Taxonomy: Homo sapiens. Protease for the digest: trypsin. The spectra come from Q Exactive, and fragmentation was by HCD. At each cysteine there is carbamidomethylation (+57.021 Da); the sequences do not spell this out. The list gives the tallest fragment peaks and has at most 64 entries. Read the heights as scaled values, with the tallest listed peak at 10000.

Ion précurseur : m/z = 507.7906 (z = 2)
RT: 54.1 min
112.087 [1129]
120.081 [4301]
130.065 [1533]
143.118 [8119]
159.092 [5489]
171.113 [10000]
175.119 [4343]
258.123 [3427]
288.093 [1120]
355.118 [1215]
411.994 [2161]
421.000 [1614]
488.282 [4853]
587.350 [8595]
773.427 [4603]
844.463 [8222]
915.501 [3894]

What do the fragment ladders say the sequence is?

The precursor's neutral mass is 1013.567 Da, given m/z 507.7906 and charge 2+.

For the y series, read from the C-terminus and start from water plus a proton (19.018):
y1 175.119: +156.101 = R
y? 488.282: +313.163 = a gap, left open
y? 587.350: +99.068 = V
y? 773.427: +186.077 = W
y? 844.463: +71.036 = A
y? 915.501: +71.038 = A
Remaining mass between the last y ion and MH+: 99.07 = V

Reading, N- to C-terminus: VAAWV{313.163}R (unresolved stretches are given as masses).

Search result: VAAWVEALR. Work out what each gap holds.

Gap 313.163 -> EAL (313.164)
Total: 1013.566 Da calculated, 1013.567 Da from the precursor.

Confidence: 0.99
Peak annotations: {"y1": 175.119, "y4": 488.282, "y5": 587.350, "y6": 773.427, "y7": 844.463, "y8": 915.501, "b2": 171.113, "a2": 143.118, "internal-AW": 258.123, "imm(R-NH3)": 112.087, "imm(W)": 159.092}